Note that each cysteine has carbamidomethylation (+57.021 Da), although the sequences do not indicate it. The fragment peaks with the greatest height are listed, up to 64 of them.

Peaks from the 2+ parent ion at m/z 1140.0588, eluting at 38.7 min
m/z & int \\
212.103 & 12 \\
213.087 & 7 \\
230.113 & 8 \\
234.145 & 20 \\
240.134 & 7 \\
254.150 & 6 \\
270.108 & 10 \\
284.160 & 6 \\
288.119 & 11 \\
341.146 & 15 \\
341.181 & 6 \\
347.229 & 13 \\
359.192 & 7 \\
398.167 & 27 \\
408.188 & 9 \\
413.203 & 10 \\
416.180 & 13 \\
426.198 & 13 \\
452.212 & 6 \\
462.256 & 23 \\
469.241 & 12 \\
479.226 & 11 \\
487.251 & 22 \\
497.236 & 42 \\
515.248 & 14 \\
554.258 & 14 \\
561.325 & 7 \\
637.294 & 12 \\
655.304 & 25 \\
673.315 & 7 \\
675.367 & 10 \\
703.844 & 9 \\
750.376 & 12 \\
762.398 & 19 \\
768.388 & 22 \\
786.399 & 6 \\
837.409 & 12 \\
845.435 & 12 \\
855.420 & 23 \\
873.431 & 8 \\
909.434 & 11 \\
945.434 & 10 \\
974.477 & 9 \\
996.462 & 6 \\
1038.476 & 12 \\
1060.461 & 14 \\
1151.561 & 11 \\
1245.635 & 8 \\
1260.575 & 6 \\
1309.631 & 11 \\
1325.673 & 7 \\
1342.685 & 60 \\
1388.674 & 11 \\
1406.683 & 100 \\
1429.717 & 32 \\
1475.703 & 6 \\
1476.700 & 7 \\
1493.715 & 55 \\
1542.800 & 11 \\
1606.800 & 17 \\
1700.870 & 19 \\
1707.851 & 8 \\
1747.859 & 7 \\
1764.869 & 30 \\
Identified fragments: 212.103 (b3-H2O); 230.113 (b3); 234.145 (y2); 270.108 (int. GTE-H2O); 288.119 (int. GTE); 341.146 (b4-H2O); 347.229 (y3); 359.192 (int. GTLS); 398.167 (b5-H2O); 416.180 (b5); 462.256 (y4); 487.251 (a6); 497.236 (b6-H2O); 515.248 (b6); 554.258 (b7-H2O); 561.325 (y5); 655.304 (b8-H2O); 673.315 (b8); 675.367 (y6); 703.844 (y13++); 762.398 (y7); 768.388 (b9-H2O); 786.399 (b9); 845.435 (a10); 855.420 (b10-H2O); 873.431 (b10); 909.434 (y8); 974.477 (y9-CH4SO); 1038.476 (y9); 1151.561 (y10); 1245.635 (y12-CH4SO); 1309.631 (y12); 1342.685 (y13-CH4SO); 1388.674 (y13-H2O); 1406.683 (y13); 1429.717 (y14-CH4SO); 1475.703 (y14-H2O); 1476.700 (y14-NH3); 1493.715 (y14); 1542.800 (y15-CH4SO); 1606.800 (y15); 1700.870 (y17-CH4SO); 1707.851 (y16); 1764.869 (y17)
Proposed sequence: AGTEGVGTLSPGTLEM(+15.99)SNVDLSK [99%]
Molecular formula: C94H159N25O38S
Intensity explained: 82%
Cleavages seen: 17 of 22
From protein: Flagellar hook protein FlgE (Cthe_0474, A3DCN3)
Protein positions: 384-406
Species: Acetivibrio thermocellus

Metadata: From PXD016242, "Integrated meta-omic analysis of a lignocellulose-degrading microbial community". Digestion protease: trypsin. Acquisition details: instrument Q Exactive, fragmentation HCD.